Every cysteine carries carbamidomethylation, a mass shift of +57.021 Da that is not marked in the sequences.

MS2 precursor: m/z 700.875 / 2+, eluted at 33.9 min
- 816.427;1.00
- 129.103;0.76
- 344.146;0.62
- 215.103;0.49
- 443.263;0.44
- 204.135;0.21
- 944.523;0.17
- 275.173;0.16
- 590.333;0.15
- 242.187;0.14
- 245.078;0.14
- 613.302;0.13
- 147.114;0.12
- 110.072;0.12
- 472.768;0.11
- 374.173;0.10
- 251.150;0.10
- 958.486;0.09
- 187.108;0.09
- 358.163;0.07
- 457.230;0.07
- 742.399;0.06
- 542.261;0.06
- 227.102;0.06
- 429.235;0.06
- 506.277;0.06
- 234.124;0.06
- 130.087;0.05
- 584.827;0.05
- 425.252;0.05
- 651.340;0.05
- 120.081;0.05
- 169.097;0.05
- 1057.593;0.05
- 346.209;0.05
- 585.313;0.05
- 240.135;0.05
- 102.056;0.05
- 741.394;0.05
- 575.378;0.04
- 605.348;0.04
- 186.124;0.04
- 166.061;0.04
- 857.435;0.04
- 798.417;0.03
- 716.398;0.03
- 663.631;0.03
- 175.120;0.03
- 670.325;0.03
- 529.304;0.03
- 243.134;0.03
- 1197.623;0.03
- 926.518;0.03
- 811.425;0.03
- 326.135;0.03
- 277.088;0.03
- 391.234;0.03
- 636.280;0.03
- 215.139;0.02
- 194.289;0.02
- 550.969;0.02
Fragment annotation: y1 +K at 147.114, y2 +G at 204.135, y3 +A at 275.173, y4 +A at 346.209, y5 +P at 443.263, y6 +F at 590.333, y8 +PE at 816.427, y9 +K at 944.523, y9^2 at 472.768, y10 +L at 1057.593, y10^2 at 529.304, y12^2 +DE at 651.340, b2 +VD at 215.103, b3 +E at 344.146, b4 +L at 457.230, b7 +KPE at 811.425, b8 +F at 958.486, b11 +PAA at 1197.623, y1-18 at 129.103, y1-17 at 130.087, y2-18 at 186.124, y8-18 at 798.417, y9-18 at 926.518, y11-18^2 at 584.827, b3-18 at 326.135, a2 at 187.108, a4 at 429.235, internal-PA at 169.097, internal-EL-28 at 215.139, internal-PE at 227.102, internal-PAA at 240.135, internal-LK at 242.187, internal-EL at 243.134, internal-DE at 245.078, internal-DEL at 358.163, internal-PEF at 374.173, internal-PEFPA at 542.261, internal-PEFPAA at 613.302, E immonium at 102.056, F immonium at 120.081
What it could be: {"VDELKPEFPAAGK": 0.99}
Calculated monoisotopic mass: 1399.7347 Da
Backbone bonds with an ion: 11 of 12
Protein match: Uncharacterized protein (FUG_LOCUS179154, A0A2H3H159)
Location: 267-279
Taxon: Gibberella zeae
Neutral mass: 1399.735 Da
Order not fixed by the main ion series: P6-E7

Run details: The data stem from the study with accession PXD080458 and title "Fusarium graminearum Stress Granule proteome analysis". Organism: Fusarium graminearum. Protein digestion was performed with trypsin. The instrument used was Q Exactive.